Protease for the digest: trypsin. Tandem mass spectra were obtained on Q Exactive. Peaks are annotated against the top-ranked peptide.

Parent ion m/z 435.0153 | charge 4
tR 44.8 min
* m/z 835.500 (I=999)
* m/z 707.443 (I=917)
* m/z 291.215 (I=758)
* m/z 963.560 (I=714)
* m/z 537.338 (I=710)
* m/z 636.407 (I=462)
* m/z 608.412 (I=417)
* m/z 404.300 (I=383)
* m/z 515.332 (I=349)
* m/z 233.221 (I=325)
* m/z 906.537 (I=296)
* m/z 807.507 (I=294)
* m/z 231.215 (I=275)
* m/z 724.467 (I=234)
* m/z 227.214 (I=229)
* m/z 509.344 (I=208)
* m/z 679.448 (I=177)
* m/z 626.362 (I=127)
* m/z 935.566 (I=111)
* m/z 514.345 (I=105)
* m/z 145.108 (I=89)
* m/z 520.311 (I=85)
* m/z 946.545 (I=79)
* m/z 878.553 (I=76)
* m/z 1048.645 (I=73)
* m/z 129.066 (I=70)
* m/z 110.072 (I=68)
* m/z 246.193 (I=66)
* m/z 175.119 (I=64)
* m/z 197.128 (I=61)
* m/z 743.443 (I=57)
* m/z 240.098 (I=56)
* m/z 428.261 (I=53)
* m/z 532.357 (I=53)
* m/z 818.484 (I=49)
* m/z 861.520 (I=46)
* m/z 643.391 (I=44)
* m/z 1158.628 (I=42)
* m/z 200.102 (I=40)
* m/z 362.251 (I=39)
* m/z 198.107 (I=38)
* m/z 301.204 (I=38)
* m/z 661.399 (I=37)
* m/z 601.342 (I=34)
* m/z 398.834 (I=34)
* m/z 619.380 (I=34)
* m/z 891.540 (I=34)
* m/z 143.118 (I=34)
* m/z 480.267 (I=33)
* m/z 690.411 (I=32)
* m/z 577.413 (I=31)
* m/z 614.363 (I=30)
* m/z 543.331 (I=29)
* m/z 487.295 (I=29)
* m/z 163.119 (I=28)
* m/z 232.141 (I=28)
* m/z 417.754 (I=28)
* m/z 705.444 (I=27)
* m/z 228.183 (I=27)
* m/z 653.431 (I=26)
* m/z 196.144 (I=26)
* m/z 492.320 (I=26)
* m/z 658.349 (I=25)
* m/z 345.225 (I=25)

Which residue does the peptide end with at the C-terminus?
Lysine, K.

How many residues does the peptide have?
Number of residues: 13.

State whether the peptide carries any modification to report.
Yes, this peptide carries an iTRAQ 4-plex tag on the N-terminus and an iTRAQ 4-plex tag on K13.

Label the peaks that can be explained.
[(291.215, "y1 +K[iTRAQ4plex]"), (404.300, "y2 +L"), (532.357, "y3 +Q"), (661.399, "y4 +E"), (537.338, "b3 +[iTRAQ4plex]-RVH"), (636.407, "b4 +V"), (707.443, "b5 +A"), (835.500, "b6 +Q"), (906.537, "b7 +A"), (963.560, "b8 +G"), (514.345, "y3-H2O"), (515.332, "y3-NH3"), (643.391, "y4-H2O"), (520.311, "b3-NH3"), (619.380, "b4-NH3"), (690.411, "b5-NH3"), (509.344, "a3"), (608.412, "a4"), (679.448, "a5"), (807.507, "a6"), (935.566, "a8"), (129.066, "int. AG"), (200.102, "int. AQ"), (110.072, "Imm-H"), (145.108, "whole tag")]

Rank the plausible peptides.
  [iTRAQ4plex]-RVHVAQAGLEQLK[iTRAQ4plex] (very high, 99%)

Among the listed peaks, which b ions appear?
b3, b4, b5, b6, b7 and b8.

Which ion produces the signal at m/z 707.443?
It is b5 at m/z 707.443: the first 5 residues (RVHVA), charge 1+.

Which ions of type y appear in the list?
y1, y2, y3 and y4.